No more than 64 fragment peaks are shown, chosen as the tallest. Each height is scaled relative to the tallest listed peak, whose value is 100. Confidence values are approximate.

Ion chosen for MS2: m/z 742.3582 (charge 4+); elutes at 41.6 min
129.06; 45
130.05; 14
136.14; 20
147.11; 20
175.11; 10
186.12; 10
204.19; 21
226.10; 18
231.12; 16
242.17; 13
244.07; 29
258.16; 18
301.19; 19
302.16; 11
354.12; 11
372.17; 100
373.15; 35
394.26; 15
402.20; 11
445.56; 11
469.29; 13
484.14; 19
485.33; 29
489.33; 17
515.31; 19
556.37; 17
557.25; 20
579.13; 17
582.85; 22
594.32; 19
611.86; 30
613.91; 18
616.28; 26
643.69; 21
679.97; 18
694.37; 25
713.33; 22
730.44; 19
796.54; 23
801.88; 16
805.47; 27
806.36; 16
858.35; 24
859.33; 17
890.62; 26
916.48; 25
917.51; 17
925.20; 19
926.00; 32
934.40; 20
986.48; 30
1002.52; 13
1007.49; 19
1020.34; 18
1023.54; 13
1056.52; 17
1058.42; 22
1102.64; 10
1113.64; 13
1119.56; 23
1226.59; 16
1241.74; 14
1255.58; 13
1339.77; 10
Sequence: GRGGPPSQFHDSSNGQNGSLQEIMIPAGK 90%
Modified residues: none; Elemental formula: C124H196N40O43S; Backbone bonds with an ion: 11 of 28; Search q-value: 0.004; Precursor neutral mass: 2965.404 Da
Explained peaks:
y1-H2O 129.06
b3++ 136.14
y1 147.11
a2 or y2-H2O 186.12
y2 204.19
y4-H2O 354.12
y4 372.17
y4 13C 373.15
y5 485.33
b18+++ or y11++ 594.32
y6 616.28
b16-H2O++ 796.54
b16++ 805.47
y8 858.35
b19++ 934.40
y9 986.48
b22++ 1119.56
y12-NH3 1226.59
b24++ 1241.74

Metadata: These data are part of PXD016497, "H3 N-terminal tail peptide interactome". The sample analysed here came from Xenopus laevis. Cleavage enzyme: trypsin. Tandem mass spectra were obtained on Orbitrap Fusion by means of HCD fragmentation. Fragments were measured at unit resolution, so match them within 0.5 m/z.